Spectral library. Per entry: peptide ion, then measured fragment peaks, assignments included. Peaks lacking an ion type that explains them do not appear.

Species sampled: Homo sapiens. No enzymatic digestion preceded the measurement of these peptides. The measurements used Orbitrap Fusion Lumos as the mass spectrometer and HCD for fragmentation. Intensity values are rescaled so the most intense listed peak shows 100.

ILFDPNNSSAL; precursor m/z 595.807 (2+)
120.081  48 [imm. F]
132.102  88 [y1]
159.076  17 [internal SA]
199.180  100 [a2]
203.139  70 [y2]
212.103  15 [internal PN]
227.175  88 [b2]
326.146  28 [internal PNN]
413.178  25 [internal PNNS]
441.174  14 [internal DPNN]
489.272  33 [b4]
685.317  14 [y7-NH3]
700.369  18 [b6]
702.343  26 [y7]
814.409  22 [b7]
970.460  30 [b9-H2O]
988.482  14 [b9]
Reliability: high

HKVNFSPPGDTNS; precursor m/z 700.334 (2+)
110.071  20 [imm. H]
127.087  12 [internal PG-CO]
155.081  14 [internal PG]
216.098  13 [internal TN]
220.093  14 [y2]
266.161  14 [b2]
367.161  16 [internal PPGD]
540.267  12 [b10(2+)]
581.787  13 [b11-H2O(2+)]
590.241  22 [y6]
590.794  9 [b11(2+)]
626.342  18 [b5]
639.302  10 [b12-NH3(2+)]
647.814  10 [b12(2+)]
669.280  10 [y7-H2O]
670.267  16 [y7-NH3]
687.294  100 [y7]
691.822  18 [precursor-NH3(2+)]
695.365  22 [b6-H2O]
713.373  66 [b6]
810.426  12 [b7]
1079.530  18 [b10]
1180.579  10 [b11]
Reliability: high

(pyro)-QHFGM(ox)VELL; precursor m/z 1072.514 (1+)
110.071  6 [imm. H]
120.081  10 [imm. F]
221.104  9 [a2]
249.098  30 [b2]
396.166  31 [b3]
453.188  52 [b4]
536.225  54 [b5-CH4SO]
600.223  100 [b5]
635.294  19 [b6-CH4SO]
671.299  20 [a6]
699.294  26 [b6]
764.335  45 [b7-CH4SO]
828.336  61 [b7]
Reliability: high

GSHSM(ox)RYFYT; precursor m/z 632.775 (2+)
110.071  36 [imm. H]
120.066  11 [y1]
120.081  14 [imm. F]
136.076  57 [imm. Y]
264.109  18 [b3-H2O]
282.120  25 [b3]
283.129  25 [y2]
369.152  10 [b4]
418.179  32 [b7(2+)]
482.708  12 [b8-H2O(2+)]
491.714  58 [b8(2+)]
528.749  34 [y8-CH4SO(2+)]
551.743  14 [y8-H2O(2+)]
560.747  41 [y8(2+)]
573.246  28 [b9(2+)]
600.777  39 [precursor-CH4SO(2+)]
623.769  19 [precursor-H2O(2+)]
832.399  23 [y6-CH4SO]
896.394  12 [y6]
918.424  25 [b8-CH4SO]
919.431  100 [y7-CH4SO]
954.425  14 [a8]
982.419  33 [b8]
983.428  70 [y7]
Reliability: high